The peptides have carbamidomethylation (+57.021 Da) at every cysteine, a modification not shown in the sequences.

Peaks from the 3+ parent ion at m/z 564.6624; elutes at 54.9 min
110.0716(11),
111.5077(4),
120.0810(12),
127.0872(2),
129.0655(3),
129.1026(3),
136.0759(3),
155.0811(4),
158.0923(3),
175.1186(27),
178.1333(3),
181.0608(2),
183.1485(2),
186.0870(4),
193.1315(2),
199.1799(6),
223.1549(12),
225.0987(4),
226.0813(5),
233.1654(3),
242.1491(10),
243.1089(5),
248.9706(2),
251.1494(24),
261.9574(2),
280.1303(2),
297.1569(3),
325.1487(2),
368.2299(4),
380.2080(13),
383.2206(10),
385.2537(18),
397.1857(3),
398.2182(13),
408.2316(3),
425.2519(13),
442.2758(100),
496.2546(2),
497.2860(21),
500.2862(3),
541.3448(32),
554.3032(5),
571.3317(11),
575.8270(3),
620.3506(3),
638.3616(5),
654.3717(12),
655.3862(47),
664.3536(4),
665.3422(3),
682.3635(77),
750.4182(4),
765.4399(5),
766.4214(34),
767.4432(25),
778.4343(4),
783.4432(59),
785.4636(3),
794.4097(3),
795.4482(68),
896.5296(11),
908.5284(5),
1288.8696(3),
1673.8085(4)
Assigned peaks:
ion	m/z
y(4)	442.2758
b(6)	682.3635
b(7)	795.4482
y(7)	783.4432
y(6)	655.3862
y(7)-NH3	766.4214
y(5)	541.3448
y(1)	175.1186
b(2)	251.1494
b(4)	497.2860
y(3)	385.2537
b(3)	398.2182
y(4)-NH3	425.2519
b(3)-H2O	380.2080
imm F	120.0810
a(2)	223.1549
a(6)	654.3717
imm H	110.0716
y(8)	896.5296
internal QL	242.1491
b(8)	908.5284
y(6)-NH3	638.3616
internal QN	243.1089
b(5)	554.3032
b(6)-H2O	664.3536
internal GP	155.0811
internal GQ	186.0870
b(14)-NH3++	750.4182
y(3)-NH3	368.2299
b(6)-NH3	665.3422
b(10)++	575.8270
y(1)-NH3	158.0923
y(3)++	193.1315
internal GP-CO	127.0872
Match: HLFVGQLIQNVGPIR with an M+1 precursor
P(correct): 0.90
Alternatives: -
Modified residues: none | Elemental formula: C78H127N23O19 | Monoisotopic mass: 1689.9679 Da | Intensity explained: 83% | Protein match: N-acetyllactosaminide beta-1,3-N-acetylglucosaminyltransferase 3 (B3GNT3, Q9Y2A9) | Species: Homo sapiens | Precursor neutral mass: 1690.965 Da (M+1 peak) | Order not shown by the fragments: H1-L2, P13-I14

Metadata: The sample is from Homo sapiens. Protease used: trypsin. Which fragmentation method? HCD.